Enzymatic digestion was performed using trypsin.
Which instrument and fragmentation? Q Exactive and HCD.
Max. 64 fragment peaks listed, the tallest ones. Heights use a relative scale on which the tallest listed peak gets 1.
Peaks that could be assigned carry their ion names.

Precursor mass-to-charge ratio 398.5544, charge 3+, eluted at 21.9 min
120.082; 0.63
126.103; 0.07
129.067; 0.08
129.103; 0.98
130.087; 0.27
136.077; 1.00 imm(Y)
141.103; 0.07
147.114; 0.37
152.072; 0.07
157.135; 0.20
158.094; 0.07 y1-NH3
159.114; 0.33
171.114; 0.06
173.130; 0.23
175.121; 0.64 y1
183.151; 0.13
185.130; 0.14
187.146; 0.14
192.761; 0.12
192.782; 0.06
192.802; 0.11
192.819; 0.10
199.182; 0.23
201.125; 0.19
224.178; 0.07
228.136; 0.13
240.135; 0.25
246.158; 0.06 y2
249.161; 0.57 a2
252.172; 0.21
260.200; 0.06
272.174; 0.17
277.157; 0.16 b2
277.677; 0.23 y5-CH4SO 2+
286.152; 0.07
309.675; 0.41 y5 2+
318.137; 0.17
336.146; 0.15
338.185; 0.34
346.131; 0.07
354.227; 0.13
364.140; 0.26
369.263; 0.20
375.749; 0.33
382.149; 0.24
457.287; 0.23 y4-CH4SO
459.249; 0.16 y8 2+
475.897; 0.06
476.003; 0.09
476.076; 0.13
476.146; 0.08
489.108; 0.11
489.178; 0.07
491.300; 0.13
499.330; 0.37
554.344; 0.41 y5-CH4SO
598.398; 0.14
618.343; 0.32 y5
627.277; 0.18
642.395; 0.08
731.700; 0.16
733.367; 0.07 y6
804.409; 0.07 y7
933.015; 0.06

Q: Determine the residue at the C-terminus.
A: Arginine (R).

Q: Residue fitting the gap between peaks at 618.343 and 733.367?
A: The residue matching the gap of 115.024 is aspartate (D), residue mass 115.027.

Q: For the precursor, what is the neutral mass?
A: Result 1192.641 Da; calc: (m/z − 1.00728) × 3.

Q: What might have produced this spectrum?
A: LYLADPM(ox)KAR (99%)

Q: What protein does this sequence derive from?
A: Signal recognition particle 9 kDa protein (SRP9, P49458), residues 17 to 26.

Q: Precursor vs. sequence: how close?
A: +11.7 ppm, based on a calculated m/z of 398.5498.

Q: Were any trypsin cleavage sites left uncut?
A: No cut occurred after K8, so the count is 1.

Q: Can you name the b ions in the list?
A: b2.